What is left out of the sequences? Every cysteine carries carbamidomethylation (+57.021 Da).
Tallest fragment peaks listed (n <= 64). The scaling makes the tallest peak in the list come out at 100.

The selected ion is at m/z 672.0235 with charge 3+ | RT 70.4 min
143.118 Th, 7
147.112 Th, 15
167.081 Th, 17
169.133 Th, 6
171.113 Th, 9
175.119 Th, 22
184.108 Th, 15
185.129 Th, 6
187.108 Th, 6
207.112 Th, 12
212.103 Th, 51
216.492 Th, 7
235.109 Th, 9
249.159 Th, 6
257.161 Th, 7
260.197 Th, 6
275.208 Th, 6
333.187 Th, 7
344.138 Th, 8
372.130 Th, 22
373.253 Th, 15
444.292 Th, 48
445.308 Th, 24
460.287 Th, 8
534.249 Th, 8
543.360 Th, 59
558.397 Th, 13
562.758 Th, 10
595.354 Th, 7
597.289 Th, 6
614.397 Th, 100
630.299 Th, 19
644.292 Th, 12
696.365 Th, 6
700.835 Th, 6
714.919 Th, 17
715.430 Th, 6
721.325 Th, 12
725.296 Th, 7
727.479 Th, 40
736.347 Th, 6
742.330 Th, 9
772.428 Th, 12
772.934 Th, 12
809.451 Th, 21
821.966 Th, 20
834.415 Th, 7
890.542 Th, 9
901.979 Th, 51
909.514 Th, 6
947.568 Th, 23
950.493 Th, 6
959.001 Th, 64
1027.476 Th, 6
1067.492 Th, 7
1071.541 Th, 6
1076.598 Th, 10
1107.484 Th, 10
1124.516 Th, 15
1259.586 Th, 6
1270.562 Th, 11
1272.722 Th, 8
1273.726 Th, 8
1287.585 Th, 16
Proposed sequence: PNCVDRPVEGYLAVAVVR (99%)
Formula: C88H144N26O26S
Calculated mass: 2013.0466 Da
Share of listed intensity explained: 76%
Bond coverage: 15 of 17
Source protein: Lactotransferrin (LTF, P02788)
Organism: Homo sapiens
Neutral mass: 2013.049 Da
Cleavage: one end was not made by the enzyme
Residues the ladder does not order: P7-V8
Peak identities: 614.397 y6 | 959.001 y17²⁺ | 543.360 y5 | 901.979 y16²⁺ | 212.103 b2 | 444.292 y4 | 727.479 y7 | 947.568 y9 | 175.119 y1 | 372.130 b3 | 821.966 y15²⁺ | 714.919 y13²⁺ | 1287.585 b11 | 184.108 a2 | 1124.516 b10 | 373.253 y3 | 772.934 y14²⁺ isotope | 772.428 y14²⁺ | 644.292 b11²⁺ | 1270.562 b11-NH3 | 1107.484 b10-NH3 | 1076.598 y10 | 562.758 b10²⁺ | 742.330 b6 | 171.113 internal AV | 890.542 y8 | 344.138 a3 | 1273.726 y12 isotope | 1272.722 y12 | 534.249 b9²⁺ | 725.296 b6-NH3 | 1067.492 b9 | 143.118 internal AV-CO | 257.161 y2-NH3 | 185.129 internal LA | 950.493 y17-NH3²⁺ | 700.835 b12²⁺ | 1259.586 a11 | 736.347 b13²⁺

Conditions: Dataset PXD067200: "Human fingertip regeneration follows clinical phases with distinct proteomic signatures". Sample origin: Homo sapiens. Human fingertip amputations were treated with a silicone finger cap with a reservoir from which wound fluid was collected at regular intervals during regeneration. Wound fluid proteomes were profiled by gel-based LC-MS/MS to characterize four clinically defined regeneration phases (coagulation, hypergranulation, proliferation, epithelialization). Each wound fluid sample was separated on a gel and cut into several regions that were measured separately. The sample: material: wound fluid; clinical group: fingertip amputation wound; treatment: silicone finger cap. Protease: trypsin. Spectrometer: Q Exactive HF.